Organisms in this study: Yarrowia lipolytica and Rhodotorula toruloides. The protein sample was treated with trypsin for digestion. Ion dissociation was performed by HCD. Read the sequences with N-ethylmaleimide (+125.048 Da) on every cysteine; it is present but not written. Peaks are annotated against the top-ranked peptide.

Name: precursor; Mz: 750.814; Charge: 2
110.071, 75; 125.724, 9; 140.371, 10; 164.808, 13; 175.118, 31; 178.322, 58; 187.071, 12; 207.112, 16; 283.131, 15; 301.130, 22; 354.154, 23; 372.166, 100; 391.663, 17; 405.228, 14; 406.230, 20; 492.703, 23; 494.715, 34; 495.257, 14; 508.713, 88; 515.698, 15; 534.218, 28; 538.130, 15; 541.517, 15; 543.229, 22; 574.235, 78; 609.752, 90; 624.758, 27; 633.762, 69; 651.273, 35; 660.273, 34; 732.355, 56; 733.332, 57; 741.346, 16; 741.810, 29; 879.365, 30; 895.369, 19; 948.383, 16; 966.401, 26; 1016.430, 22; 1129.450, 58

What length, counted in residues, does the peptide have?
Residues: 13.

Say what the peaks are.
283.131  y2
895.369  y8
966.401  y9
1129.450  y10
633.762  y11^2+
372.166  b3
879.365  b8
1016.430  b9
508.713  b9^2+
574.235  b10^2+
609.752  b11^2+
660.273  b12^2+
948.383  y9-H2O
624.758  y11-H2O^2+
354.154  b3-H2O
651.273  b12-H2O^2+
207.112  a2
741.810  precursor-H2O^2+
301.130  internal YH
110.071  H immonium

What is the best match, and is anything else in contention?
AYHYAGTDHMATY (99%)

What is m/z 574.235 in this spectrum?
m/z 574.235 is due to b10^2+, that is, the first 10 residues (AYHYAGTDHM), charge 2+.

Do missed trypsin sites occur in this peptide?
Zero missed sites.

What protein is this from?
RHTO0S05e04104g1_1 (RHTO0S_05e04104g, A0A061ASH1, Rhodotorula toruloides), residues 212 to 224; number of other genes with the same peptide: 1.